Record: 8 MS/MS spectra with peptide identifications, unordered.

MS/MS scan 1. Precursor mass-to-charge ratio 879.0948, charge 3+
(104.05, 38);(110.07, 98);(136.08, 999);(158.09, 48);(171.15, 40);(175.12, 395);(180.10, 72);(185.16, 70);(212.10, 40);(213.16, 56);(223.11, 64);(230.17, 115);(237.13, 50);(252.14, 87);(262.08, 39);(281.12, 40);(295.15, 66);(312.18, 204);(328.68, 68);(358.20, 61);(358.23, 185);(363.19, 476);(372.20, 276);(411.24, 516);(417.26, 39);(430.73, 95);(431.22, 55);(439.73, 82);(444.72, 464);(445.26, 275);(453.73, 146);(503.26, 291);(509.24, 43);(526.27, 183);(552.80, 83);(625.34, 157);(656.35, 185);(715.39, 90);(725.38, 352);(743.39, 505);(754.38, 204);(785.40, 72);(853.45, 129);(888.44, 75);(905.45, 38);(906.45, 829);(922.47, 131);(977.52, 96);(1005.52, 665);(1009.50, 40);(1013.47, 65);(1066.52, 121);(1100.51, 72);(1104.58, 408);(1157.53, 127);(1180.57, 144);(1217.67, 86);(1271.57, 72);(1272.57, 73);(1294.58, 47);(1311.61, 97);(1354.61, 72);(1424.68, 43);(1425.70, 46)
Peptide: [+229.1629]-QSPNSYVVIM[+15.9949]NGSC[+57.0215]VEVDVHR (99%)
Measured neutral mass: 2634.263 Da
Assignments:
- imm. M, 104.05
- imm. H, 110.07
- imm. Y, 136.08
- y1-NH3, 158.09
- y1, 175.12
- internal-VI-CO, 185.16
- internal-PN, 212.10
- internal-VI, 213.16
- tag ion, 230.17
- internal-VH, 237.13
- internal-M[+15.9949]N, 262.08
- y2-NH3, 295.15
- y2, 312.18
- b1, 358.23
- y3, 411.24
- a2, 417.26
- b2, 445.26
- y4-NH3, 509.24
- y4, 526.27
- y5, 625.34
- b4, 656.35
- a5, 715.39
- b5-H2O, 725.38
- b5, 743.39
- y6, 754.38
- y7, 853.45
- b6-H2O, 888.44
- b6, 906.45
- a7, 977.52
- b7, 1005.52
- y8, 1013.47
- y9, 1100.51
- b8, 1104.58
- y10, 1157.53
- b9, 1217.67
- y11, 1271.57
- y11 iso1, 1272.57
- y12-CH4SO, 1354.61

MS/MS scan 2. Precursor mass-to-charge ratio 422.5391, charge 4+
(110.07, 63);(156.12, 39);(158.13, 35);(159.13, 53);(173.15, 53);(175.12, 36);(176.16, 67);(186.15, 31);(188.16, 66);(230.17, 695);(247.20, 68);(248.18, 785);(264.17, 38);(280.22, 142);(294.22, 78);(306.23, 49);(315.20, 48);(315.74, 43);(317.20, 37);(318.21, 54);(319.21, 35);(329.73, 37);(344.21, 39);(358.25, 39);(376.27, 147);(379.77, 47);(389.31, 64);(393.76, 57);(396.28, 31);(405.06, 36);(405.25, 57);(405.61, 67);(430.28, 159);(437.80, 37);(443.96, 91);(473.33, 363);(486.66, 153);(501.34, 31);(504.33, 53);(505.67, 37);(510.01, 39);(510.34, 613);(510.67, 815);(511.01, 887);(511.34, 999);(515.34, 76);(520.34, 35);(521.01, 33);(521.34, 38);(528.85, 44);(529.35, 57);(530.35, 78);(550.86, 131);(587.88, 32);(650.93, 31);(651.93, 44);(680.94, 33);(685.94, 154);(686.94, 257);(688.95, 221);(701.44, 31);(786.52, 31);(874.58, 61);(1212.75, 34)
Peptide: [+229.1629]-AK[+229.1629]QAK[+229.1629]PK[+229.1629] (90%)
Measured neutral mass: 1686.127 Da
Assignments:
- tag ion, 230.17
- b2(2+), 329.73
- y1, 376.27
- b3(2+), 393.76
- b5(3+), 405.61
- y2, 473.33
- y5(2+), 515.34
- b3, 786.52

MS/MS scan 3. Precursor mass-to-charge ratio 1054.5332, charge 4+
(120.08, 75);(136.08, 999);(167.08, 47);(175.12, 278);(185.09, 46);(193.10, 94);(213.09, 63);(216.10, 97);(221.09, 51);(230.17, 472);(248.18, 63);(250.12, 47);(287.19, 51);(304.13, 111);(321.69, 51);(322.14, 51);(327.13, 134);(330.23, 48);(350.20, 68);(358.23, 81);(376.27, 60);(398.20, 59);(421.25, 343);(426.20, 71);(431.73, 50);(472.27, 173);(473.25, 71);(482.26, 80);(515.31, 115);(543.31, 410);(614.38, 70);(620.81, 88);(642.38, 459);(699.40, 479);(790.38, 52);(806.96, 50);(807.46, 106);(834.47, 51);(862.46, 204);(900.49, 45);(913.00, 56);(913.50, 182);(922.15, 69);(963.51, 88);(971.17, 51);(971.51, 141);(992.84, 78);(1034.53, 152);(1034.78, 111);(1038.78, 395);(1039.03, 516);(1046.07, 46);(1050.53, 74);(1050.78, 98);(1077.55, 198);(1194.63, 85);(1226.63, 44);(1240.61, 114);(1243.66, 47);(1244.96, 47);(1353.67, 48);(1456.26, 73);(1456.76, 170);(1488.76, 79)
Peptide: [+229.1629]-GANAVGYTNYPDNVVFK[+229.1629]FC[+57.0215]EVAK[+229.1629]ENGM[+15.9949]DVFR (90%)
Measured neutral mass: 4214.104 Da
Assignments:
- imm. F, 120.08
- imm. Y, 136.08
- y1, 175.12
- internal-PD-CO, 185.09
- internal-GY-CO, 193.10
- internal-PD, 213.09
- internal-TN, 216.10
- internal-GY, 221.09
- tag ion, 230.17
- b1, 287.19
- internal-GYT-H2O, 304.13
- internal-GYT, 322.14
- internal-PDN, 327.13
- a2, 330.23
- b2, 358.23
- y3, 421.25
- internal-PDNV, 426.20
- b3, 472.27
- a4, 515.31
- b4, 543.31
- a5, 614.38
- b5, 642.38
- b6, 699.40
- y7-CH4SO, 790.38
- b7, 862.46
- b8, 963.51
- b9, 1077.55
- b10, 1240.61

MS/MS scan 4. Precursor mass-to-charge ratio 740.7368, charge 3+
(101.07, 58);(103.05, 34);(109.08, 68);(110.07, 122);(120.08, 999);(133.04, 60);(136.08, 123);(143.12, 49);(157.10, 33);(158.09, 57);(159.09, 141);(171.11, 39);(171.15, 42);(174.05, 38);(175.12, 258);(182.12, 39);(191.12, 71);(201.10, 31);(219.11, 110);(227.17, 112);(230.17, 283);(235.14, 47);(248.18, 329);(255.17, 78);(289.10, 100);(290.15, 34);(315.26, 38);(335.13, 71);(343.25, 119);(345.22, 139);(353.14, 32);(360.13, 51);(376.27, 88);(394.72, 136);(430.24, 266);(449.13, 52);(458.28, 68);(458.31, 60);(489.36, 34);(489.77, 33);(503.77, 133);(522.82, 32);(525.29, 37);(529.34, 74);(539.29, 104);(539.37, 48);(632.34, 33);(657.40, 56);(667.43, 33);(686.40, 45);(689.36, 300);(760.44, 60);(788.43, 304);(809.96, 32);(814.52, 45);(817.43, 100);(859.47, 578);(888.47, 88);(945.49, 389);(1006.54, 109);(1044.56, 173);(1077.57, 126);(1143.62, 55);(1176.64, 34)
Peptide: [+229.1629]-LDSSGVAFAVVGAC[+57.0215]QALGLR (99%)
Measured neutral mass: 2219.189 Da
Assignments:
- imm. Q, 101.07
- imm. F, 120.08
- imm. C(cam), 133.04
- internal-VA-CO, 143.12
- internal-GV, 157.10
- y1-NH3, 158.09
- internal-VA, 171.11
- y1, 175.12
- internal-AF-CO, 191.12
- internal-AF, 219.11
- tag ion, 230.17
- internal-C[+57.0215]Q, 289.10
- internal-AFA, 290.15
- a1, 315.26
- b1, 343.25
- y3, 345.22
- internal-AC[+57.0215]Q, 360.13
- b2, 458.28
- y4, 458.31
- y5, 529.34
- b4, 632.34
- y6, 657.40
- b5, 689.36
- a6, 760.44
- b6, 788.43
- y7, 817.43
- b7, 859.47
- y8, 888.47
- y9, 945.49
- b8, 1006.54
- y10, 1044.56
- b9, 1077.57
- y11, 1143.62
- b10, 1176.64

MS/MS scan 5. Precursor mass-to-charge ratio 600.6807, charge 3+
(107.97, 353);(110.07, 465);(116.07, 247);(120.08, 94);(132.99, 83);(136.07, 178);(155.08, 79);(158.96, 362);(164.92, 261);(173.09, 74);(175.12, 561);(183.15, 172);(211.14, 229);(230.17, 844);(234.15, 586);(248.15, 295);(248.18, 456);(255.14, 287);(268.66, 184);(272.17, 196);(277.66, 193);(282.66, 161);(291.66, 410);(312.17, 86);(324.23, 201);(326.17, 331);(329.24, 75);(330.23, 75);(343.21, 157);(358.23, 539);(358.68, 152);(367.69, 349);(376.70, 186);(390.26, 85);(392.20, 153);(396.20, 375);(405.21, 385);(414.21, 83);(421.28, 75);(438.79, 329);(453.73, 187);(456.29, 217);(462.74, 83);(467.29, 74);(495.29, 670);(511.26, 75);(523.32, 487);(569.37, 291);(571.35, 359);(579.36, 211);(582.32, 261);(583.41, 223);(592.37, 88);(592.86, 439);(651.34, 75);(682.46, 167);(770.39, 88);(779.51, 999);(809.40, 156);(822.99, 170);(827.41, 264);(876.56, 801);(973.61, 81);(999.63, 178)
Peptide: [+229.1629]-QHSSTGPPPLLLAPR (99%)
Measured neutral mass: 1799.020 Da
Assignments:
- imm. H, 110.07
- internal-GP, 155.08
- y1, 175.12
- internal-PL-CO, 183.15
- internal-PL, 211.14
- tag ion, 230.17
- b2(2+), 248.15
- y2-NH3, 255.14
- y2, 272.17
- b3-H2O(2+), 282.66
- b3(2+), 291.66
- internal-PLL, 324.23
- b4-H2O(2+), 326.17
- a1, 330.23
- y3, 343.21
- b1, 358.23
- b5-H2O(2+), 376.70
- y7(2+), 390.26
- b6-H2O(2+), 405.21
- b6(2+), 414.21
- internal-PPLL, 421.28
- y8(2+), 438.79
- b7-H2O(2+), 453.73
- y4, 456.29
- b7(2+), 462.74
- a2, 467.29
- b2, 495.29
- b8(2+), 511.26
- y5, 569.37
- b3, 582.32
- b4-H2O, 651.34
- y6, 682.46
- b5, 770.39
- y7, 779.51
- b6-H2O, 809.40
- b6, 827.41
- y8, 876.56
- y9, 973.61

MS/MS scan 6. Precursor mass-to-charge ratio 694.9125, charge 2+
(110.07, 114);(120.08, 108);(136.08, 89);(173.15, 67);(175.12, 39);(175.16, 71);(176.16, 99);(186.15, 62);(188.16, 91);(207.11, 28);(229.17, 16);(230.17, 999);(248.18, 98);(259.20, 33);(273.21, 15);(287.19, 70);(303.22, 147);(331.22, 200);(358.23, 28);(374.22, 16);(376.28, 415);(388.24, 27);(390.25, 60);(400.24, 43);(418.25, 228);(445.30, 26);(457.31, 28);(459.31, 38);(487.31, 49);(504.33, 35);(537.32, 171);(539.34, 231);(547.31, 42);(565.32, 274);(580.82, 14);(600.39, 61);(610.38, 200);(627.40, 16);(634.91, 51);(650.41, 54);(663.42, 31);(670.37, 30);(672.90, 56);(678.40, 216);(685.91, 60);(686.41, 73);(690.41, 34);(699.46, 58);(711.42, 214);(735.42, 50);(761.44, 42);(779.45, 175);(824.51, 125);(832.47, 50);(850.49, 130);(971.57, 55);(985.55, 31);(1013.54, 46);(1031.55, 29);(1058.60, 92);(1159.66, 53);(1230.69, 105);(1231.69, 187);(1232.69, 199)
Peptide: [+229.1629]-TSFLTAYK[+229.1629] (99%)
Measured neutral mass: 1387.810 Da
Assignments:
- imm. F, 120.08
- imm. Y, 136.08
- tag ion, 230.17
- a1, 303.22
- b1, 331.22
- y1, 376.28
- a2, 390.25
- b2-H2O, 400.24
- b2, 418.25
- a3, 537.32
- y2, 539.34
- b3-H2O, 547.31
- b3, 565.32
- y3, 610.38
- a4, 650.41
- b4, 678.40
- precursor-H2O(2+), 685.91
- precursor-NH3(2+), 686.41
- y4, 711.42
- b5-H2O, 761.44
- b5, 779.45
- y5, 824.51
- b6-H2O, 832.47
- b6, 850.49
- y6, 971.57
- b7, 1013.54
- y7, 1058.60

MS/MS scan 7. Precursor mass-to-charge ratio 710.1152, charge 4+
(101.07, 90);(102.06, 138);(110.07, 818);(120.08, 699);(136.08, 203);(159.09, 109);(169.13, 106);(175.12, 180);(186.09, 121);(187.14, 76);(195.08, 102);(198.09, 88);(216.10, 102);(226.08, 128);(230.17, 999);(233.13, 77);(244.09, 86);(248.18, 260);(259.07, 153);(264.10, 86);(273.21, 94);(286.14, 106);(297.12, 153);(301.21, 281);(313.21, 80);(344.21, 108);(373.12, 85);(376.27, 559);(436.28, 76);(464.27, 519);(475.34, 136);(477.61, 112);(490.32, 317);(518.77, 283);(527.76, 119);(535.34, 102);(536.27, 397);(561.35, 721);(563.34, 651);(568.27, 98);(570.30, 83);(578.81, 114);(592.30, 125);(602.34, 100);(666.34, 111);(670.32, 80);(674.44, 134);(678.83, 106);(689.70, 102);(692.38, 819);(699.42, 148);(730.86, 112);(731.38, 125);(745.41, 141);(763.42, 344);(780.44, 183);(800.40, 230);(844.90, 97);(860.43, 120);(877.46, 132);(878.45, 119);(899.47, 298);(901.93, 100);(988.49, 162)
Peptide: [+229.1629]-NVNNEVHFFENNNFNTIANK[+229.1629] (90%)
Measured neutral mass: 2836.432 Da
Assignments:
- imm. E, 102.06
- imm. H, 110.07
- imm. F, 120.08
- tag ion, 230.17
- b1, 344.21
- y1, 376.27
- y2, 490.32
- b7(2+), 518.77
- y3, 561.35
- b8(2+), 592.30
- y4, 674.44
- b5, 800.40
- b6, 899.47

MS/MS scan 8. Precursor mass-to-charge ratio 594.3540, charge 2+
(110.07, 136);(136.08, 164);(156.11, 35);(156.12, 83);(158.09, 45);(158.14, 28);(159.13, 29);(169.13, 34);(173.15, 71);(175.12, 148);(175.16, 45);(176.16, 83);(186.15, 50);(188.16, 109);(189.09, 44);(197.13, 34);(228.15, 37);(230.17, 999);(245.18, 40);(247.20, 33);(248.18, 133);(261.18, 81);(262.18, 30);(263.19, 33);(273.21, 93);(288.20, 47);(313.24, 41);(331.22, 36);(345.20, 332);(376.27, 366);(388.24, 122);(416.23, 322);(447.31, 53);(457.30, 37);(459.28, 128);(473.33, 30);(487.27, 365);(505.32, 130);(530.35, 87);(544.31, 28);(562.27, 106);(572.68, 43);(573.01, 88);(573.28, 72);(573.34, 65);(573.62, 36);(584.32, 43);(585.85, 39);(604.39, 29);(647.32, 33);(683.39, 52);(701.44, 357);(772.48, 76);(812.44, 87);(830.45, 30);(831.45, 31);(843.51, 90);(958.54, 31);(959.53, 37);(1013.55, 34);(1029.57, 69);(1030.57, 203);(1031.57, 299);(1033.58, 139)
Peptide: [+229.1629]-DAAPVEK[+229.1629] (99%)
Measured neutral mass: 1186.693 Da
Assignments:
- tag ion, 230.17
- b1, 345.20
- y1, 376.27
- a2, 388.24
- b2, 416.23
- a3, 459.28
- b3, 487.27
- y2, 505.32
- b4, 584.32
- y3, 604.39
- b5, 683.39
- y4, 701.44
- y5, 772.48
- b6, 812.44
- y6, 843.51

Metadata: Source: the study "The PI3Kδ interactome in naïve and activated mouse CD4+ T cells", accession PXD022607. The sample comes from Mus musculus. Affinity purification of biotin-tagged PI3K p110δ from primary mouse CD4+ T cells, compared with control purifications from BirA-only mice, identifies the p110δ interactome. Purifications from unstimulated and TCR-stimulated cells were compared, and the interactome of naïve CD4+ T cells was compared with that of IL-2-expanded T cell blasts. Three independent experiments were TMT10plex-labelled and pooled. Conditions of this sample: material: CD4+ T cell blasts; extract: streptavidin affinity purification; mixed: p110δ-AviTag vs control pull-down, unstimulated vs TCR-stimulated. The proteins were cleaved with trypsin. Peptides were fragmented with HCD and the spectra were recorded on Q Exactive Plus.